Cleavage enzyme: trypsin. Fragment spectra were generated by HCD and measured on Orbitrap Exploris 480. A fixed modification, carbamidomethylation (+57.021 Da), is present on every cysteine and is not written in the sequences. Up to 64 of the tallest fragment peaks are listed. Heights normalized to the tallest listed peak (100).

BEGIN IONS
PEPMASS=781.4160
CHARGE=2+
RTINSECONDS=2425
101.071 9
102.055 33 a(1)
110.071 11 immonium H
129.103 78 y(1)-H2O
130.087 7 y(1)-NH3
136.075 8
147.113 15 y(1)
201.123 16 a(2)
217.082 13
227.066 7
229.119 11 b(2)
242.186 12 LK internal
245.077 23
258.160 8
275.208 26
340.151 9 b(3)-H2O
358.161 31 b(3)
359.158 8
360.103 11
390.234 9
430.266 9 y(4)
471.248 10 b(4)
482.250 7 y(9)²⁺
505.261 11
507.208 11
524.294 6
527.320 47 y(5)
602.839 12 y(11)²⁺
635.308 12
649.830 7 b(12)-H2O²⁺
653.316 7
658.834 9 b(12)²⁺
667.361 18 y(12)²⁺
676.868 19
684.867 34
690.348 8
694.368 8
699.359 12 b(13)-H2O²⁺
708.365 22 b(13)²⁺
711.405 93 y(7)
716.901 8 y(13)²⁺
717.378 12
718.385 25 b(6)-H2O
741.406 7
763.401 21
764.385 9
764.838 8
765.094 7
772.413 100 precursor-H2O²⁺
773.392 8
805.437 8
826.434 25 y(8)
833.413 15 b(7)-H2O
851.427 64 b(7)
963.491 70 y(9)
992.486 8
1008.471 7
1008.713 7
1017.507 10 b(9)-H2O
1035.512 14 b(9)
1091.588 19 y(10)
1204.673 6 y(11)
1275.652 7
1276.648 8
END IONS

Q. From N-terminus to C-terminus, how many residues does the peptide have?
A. 14 residues long.

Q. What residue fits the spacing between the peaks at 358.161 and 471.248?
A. The match is leucine or isoleucine (L/I): gap 113.087, residue mass 113.084.

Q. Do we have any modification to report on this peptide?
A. The answer is no.

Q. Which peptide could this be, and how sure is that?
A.
* EVELKHDPSPPSVK | very strong

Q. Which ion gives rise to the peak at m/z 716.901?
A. The signal at m/z 716.901 is annotated y(13)²⁺: the last 13 residues (VELKHDPSPPSVK), charge 2+.

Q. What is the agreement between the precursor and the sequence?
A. That is an error of +1.7 ppm, since the calculated m/z is 781.4147.

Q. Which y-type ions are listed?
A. y1, y4, y5, y7, y8, y9, y10, y11, y12 and y13.

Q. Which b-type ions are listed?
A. b2, b3, b4, b7, b9, b12 and b13.